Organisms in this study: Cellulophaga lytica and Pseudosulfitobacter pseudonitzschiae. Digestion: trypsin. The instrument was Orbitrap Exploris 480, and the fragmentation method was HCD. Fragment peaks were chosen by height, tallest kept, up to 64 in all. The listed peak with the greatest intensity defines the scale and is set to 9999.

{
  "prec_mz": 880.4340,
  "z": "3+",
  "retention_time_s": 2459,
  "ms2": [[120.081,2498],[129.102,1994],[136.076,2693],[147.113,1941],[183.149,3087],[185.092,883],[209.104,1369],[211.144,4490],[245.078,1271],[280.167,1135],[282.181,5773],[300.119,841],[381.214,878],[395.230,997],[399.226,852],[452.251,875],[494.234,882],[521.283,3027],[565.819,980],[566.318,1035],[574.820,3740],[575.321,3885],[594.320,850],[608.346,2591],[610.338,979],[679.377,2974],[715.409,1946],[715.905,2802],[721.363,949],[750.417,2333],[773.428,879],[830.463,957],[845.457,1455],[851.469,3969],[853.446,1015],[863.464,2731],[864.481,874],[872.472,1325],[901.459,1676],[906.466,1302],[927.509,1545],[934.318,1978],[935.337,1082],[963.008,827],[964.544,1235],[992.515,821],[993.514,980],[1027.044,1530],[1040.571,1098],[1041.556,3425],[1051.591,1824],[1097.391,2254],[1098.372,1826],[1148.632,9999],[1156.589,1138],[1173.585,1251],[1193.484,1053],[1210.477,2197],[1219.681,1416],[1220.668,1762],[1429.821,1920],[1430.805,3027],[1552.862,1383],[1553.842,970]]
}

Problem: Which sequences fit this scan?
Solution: STEEADGEDYIPLAPSLTAAGGVTFK (prob. 0.99)

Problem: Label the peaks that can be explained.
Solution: 120.081 = Imm-F, 129.102 = y1-H2O, 136.076 = Imm-Y, 147.113 = y1, 183.149 = internal-IP-CO, 185.092 = internal-PS, 211.144 = internal-IP, 245.078 = internal-ED, 282.181 = internal-PLA, 300.119 = b3-H2O, 395.230 = y3, 399.226 = internal-PSLT, 565.819 = y12-H2O 2+, 566.318 = y12-H2O 2+ 13C, 574.820 = y12 2+, 575.321 = y12 2+ 13C, 608.346 = y6, 610.338 = y13 2+, 679.377 = y7, 715.409 = y15 2+, 715.905 = y15 2+ 13C, 750.417 = y8, 851.469 = y9, 934.318 = b9, 964.544 = y10, 1051.591 = y11, 1097.391 = b10, 1148.632 = y12, 1210.477 = b11, 1219.681 = y13, 1429.821 = y15

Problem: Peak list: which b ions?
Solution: b9, b10 and b11.

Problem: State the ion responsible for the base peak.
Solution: That's y12 at m/z 1148.632, in other words the last 12 residues (PSLTAAGGVTFK), charge 1+.

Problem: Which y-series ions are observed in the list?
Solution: y1, y3, y6, y7, y8, y9, y10, y11, y12, y13 and y15.